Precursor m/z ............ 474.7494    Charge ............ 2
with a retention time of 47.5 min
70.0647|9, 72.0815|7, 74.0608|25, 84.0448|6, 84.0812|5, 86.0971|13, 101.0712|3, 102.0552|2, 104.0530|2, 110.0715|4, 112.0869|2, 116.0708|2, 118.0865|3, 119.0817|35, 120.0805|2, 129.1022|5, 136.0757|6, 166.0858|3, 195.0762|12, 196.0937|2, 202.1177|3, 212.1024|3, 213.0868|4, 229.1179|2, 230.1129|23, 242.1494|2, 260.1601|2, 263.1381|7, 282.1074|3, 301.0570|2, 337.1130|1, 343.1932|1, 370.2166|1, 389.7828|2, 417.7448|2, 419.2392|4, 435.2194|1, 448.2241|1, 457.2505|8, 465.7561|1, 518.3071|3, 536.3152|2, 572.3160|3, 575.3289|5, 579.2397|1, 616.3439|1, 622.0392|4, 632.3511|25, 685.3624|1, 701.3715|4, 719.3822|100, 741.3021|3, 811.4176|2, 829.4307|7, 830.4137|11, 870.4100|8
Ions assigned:
mz,ion
70.0647,imm P
72.0815,imm V
74.0608,a1
84.0448,imm Q-17
101.0712,imm Q
112.0869,imm R-17
120.0805,imm F
166.0858,y1
202.1177,a2
212.1024,b2-18
213.0868,b2-17
230.1129,b2
263.1381,y2
370.2166,int(GGVR)
419.2392,y3
518.3071,y4
575.3289,y5
632.3511,y6
701.3715,y7-18
719.3822,y7
829.4307,y8-18
830.4137,y8-17
Peptide: TQSGGVRPF
Confidence in the match: 99%
Molecular formula: C41H65N13O13
Precursor error: +1.9 ppm
Intensity explained: 64%
Backbone bonds with an ion: 7 of 8
From protein: Proteasome subunit alpha type-2 (PSMA2, P25787)
Precursor neutral mass: 947.484 Da
Residues whose order the peaks leave open: T1-Q2

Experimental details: The sample originates from Homo sapiens. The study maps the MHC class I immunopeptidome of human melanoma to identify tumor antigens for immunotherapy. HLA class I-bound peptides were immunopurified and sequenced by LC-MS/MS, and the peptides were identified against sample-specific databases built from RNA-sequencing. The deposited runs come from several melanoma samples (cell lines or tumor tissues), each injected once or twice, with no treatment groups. Experimental condition: extract: MHC class I immunoprecipitated peptides. Peptides analyzed as is, no protease digest. Spectrometer: orbitrap.